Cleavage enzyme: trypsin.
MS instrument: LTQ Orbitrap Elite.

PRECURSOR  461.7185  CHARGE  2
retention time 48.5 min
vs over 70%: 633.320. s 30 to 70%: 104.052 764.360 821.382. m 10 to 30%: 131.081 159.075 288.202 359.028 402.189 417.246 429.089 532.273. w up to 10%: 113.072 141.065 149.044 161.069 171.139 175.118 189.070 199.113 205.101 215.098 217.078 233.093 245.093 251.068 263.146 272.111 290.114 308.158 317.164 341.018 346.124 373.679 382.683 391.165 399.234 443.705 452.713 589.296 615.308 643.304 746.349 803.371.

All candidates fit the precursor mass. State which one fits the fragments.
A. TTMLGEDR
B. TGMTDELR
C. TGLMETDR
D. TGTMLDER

(B)
In terms of matched b and y ions, the counts are 3 for A, 12 for B, 5 for C and 7 for D.

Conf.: 99%
Peaks accounted for: y1 +R 175.118 | y2 +L 288.202 | y3 +E 417.246 | y4 +D 532.273 | y5 +T 633.320 | y5++ 317.164 | y6 +M 764.360 | y6++ 382.683 | y7 +G 821.382 | b2 +TG 159.075 | b3 +M 290.114 | b4 +T 391.165 | y3-H2O 399.234 | y5-H2O 615.308 | y5-H2O++ 308.158 | y6-H2O 746.349 | y6-H2O++ 373.679 | y7-H2O 803.371 | y7-H2O++ 402.189 | b2-H2O 141.065 | a2 131.081 | p-H2O++ 452.713 | internal-GM 189.070 | internal-MT-CO 205.101 | internal-MT 233.093 | internal-TDE 346.124 | M immonium 104.052